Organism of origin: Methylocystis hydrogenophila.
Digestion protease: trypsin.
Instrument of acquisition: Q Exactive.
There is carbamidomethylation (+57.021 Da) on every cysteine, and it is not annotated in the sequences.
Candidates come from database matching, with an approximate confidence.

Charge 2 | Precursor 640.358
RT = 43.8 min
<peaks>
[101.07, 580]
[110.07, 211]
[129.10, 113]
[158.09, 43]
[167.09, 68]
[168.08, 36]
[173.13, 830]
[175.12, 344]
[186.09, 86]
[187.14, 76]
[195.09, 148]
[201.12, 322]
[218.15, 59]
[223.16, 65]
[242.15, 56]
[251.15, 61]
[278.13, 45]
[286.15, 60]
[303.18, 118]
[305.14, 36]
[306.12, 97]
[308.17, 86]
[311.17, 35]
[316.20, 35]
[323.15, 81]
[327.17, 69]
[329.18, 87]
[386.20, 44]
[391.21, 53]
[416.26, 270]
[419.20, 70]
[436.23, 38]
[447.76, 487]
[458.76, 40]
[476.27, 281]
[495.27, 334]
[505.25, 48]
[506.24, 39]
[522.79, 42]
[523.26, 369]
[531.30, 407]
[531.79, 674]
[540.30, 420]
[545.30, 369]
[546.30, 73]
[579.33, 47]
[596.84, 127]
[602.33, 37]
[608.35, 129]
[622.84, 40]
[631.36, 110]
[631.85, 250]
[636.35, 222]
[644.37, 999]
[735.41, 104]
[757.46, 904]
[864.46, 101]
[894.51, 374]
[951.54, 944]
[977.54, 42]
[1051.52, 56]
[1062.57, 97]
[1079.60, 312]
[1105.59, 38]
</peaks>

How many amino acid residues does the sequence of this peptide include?
The peptide has 11 residues.

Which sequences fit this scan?
SLQGHIVELQR (firm, 99%)

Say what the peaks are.
644.37 = y5, 951.54 = y8, 757.46 = y6, 173.13 = a2, 531.79 = y9-17(2+), 101.07 = Imm-Q, 447.76 = y7(2+), 540.30 = y9(2+), 531.30 = y9-18(2+), 894.51 = y7, 523.26 = b5, 545.30 = y4, 175.12 = y1, 495.27 = a5, 201.12 = b2, 1079.60 = y9, 476.27 = y8(2+), 416.26 = y3, 631.85 = precursor-17(2+), 636.35 = b6, 110.07 = Imm-H, 195.09 = int. GH, 608.35 = a6, 596.84 = y10(2+), 303.18 = y2, 631.36 = precursor-18(2+), 735.41 = b7, 864.46 = b8, 1062.57 = y9-17, 329.18 = b3, 186.09 = int. QG, 308.17 = int. GHI, 323.15 = int. QGH, 167.09 = int. GH-28, 223.16 = int. HI-28, 251.15 = int. HI, 286.15 = y2-17, 242.15 = int. LQ, 505.25 = b5-18, 386.20 = b4, 158.09 = y1-17, 977.54 = b9, 506.24 = b5-17, 436.23 = int. LQGH, 1105.59 = b10, 311.17 = b3-18

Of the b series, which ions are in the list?
b2, b3, b4, b5, b6, b7, b8, b9 and b10.